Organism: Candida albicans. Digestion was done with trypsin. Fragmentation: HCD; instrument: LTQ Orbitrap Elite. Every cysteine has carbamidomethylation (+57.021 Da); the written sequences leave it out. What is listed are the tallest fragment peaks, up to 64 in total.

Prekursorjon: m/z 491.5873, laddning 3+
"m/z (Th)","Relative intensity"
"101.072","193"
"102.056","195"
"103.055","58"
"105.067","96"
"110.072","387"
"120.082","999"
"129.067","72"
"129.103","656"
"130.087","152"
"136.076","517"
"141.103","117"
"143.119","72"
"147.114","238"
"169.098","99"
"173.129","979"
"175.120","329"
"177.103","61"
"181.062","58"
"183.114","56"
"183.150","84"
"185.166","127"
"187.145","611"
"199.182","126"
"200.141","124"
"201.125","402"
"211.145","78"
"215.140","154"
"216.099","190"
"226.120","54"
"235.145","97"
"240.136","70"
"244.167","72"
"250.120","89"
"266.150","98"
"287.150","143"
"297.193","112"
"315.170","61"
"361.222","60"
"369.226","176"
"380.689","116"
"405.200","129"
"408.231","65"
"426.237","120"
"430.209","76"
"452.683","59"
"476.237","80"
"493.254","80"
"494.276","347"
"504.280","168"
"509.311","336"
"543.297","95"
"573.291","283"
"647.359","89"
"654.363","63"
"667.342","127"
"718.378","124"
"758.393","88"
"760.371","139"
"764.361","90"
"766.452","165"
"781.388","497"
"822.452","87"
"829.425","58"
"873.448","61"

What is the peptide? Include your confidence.
IPFGQSQAAPAKEE
Assignment confidence: 0.99
Runners-up: none close

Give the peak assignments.
101.072 = immonium Q, 102.056 = immonium E, 120.082 = immonium F, 183.150 = a(2), 211.145 = b(2), 287.150 = y(5)++, 405.200 = y(3), 476.237 = y(4), 543.297 = b(5), 573.291 = y(5), 758.393 = b(7), 829.425 = b(8)
Another precursor seems to contribute: SINYSLER (2+), giving 175.120 = y(1), 201.125 = b(2), 315.170 = b(3), 504.280 = y(4), 667.342 = y(5), 781.388 = y(6)